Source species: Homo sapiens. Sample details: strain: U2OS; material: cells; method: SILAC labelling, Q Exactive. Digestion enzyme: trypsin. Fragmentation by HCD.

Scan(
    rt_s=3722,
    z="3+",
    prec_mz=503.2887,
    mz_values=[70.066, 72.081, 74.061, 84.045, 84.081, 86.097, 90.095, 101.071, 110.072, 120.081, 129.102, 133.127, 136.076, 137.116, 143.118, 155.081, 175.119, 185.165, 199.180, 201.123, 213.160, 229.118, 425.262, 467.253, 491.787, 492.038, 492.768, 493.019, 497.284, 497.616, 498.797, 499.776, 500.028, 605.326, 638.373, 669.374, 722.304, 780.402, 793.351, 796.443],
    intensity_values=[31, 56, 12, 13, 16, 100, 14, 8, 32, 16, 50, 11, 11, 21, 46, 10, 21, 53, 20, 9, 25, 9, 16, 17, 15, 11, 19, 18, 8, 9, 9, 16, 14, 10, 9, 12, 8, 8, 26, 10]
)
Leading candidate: GLKYIHSANVLHR, 0.99
Modifications: none | Molecular formula: C68H110N22O17 | Theoretical neutral mass: 1506.8419 Da | Precursor error: +1.6 ppm | Order taken from the database: G1-L2, Y4-I5, S7-A8, L11-H12
Ion assignments: 86.097 imm(L/I) | 72.081 imm(V) | 185.165 internal-VL-CO | 143.118 a(2) | 110.072 imm(H) | 213.160 internal-VL | 175.119 y(1) | 492.768 b(9)(2+) | 467.253 y(8)(2+) | 84.081 imm(K-NH3) | 425.262 y(3) | 669.374 y(11)(2+) | 136.076 imm(Y) | 796.443 y(7) | 605.326 y(10)(2+) | 497.616 parent-NH3(3+) | 638.373 y(5) | 497.284 parent-H2O(3+)